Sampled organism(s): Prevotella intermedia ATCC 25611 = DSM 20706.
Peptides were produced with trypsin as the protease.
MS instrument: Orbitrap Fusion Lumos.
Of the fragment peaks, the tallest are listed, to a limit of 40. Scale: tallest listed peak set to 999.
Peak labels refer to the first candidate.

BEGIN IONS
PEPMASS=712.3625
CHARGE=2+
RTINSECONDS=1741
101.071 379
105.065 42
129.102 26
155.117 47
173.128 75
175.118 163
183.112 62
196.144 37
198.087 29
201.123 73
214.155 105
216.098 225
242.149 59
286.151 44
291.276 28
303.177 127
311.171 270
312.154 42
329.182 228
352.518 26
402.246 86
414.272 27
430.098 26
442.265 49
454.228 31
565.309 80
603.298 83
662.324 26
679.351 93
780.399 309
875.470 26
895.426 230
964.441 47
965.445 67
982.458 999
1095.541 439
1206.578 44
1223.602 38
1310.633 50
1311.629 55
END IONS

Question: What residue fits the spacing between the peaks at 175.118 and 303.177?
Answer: Taking the difference yields 128.059, in agreement with glutamine (Q), residue mass 128.059.

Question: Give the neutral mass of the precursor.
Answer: 1422.710 Da = 2 × (m/z − 1.00728).

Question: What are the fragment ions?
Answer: 175.118: y1 +R | 303.177: y2 +Q | 402.246: y3 +V | 565.309: y4 +Y | 679.351: y5 +N | 780.399: y6 +T | 895.426: y7 +D | 982.458: y8 +S | 1095.541: y9 +I | 1223.602: y10 +Q | 1310.633: y11 +S | 201.123: b2 +LS | 329.182: b3 +Q | 442.265: b4 +I | 286.151: y2-NH3 | 662.324: y5-NH3 | 964.441: y8-H2O | 1206.578: y10-NH3 | 603.298: y10-H2O 2+ | 183.112: b2-H2O | 311.171: b3-H2O | 312.154: b3-NH3 | 173.128: a2 | 414.272: a4 | 198.087: internal SQ-H2O | 214.155: internal QI-CO | 216.098: internal SQ | 242.149: internal QI | 101.071: immonium Q | 1311.629: y11 13C

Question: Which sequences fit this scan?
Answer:
1) LSQISDTNYVQR (confidence 0.99)

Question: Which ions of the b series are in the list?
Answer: b2, b3 and b4.

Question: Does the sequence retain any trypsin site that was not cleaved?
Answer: Zero missed sites.